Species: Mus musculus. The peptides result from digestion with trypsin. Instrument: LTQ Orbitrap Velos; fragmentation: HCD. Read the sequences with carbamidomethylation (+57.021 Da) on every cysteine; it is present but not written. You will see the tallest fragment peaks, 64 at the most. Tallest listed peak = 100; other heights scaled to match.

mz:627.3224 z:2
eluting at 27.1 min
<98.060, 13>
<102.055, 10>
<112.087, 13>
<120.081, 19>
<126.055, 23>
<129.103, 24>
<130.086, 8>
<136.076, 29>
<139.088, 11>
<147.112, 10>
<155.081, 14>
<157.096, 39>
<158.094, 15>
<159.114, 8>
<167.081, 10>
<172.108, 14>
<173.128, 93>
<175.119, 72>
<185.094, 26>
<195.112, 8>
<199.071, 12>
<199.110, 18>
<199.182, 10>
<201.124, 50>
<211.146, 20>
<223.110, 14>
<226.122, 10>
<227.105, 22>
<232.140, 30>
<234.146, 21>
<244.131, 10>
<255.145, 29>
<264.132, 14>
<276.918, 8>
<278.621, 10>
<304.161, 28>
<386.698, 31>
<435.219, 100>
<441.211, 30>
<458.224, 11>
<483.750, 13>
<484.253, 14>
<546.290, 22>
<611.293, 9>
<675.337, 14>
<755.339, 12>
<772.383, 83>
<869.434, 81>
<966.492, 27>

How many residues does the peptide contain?
11 residues.

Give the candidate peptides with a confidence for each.
SLSPPPELEER [firm]

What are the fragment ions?
immonium E: 102.055
immonium R-NH3: 112.087
int SP-CO: 157.096
y1-NH3: 158.094
int SP-H2O: 167.081
a2: 173.128
y1: 175.119
int SP: 185.094
int PP: 195.112
int PE-CO: 199.110
b2: 201.124
int PE: 227.105
y2: 304.161
y6²⁺: 386.698
y7²⁺: 435.219
y8²⁺: 483.750
y8²⁺ 13C: 484.253
y4: 546.290
y5: 675.337
y6: 772.383
y7: 869.434
y8: 966.492

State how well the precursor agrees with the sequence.
Taking 627.3222 as the calculated m/z, the error equals +0.3 ppm.

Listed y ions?
y1, y2, y4, y5, y6, y7 and y8.

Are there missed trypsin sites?
Missed cleavages: none.

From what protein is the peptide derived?
Tuberin (Tsc2, Q61037), residues 538 to 548.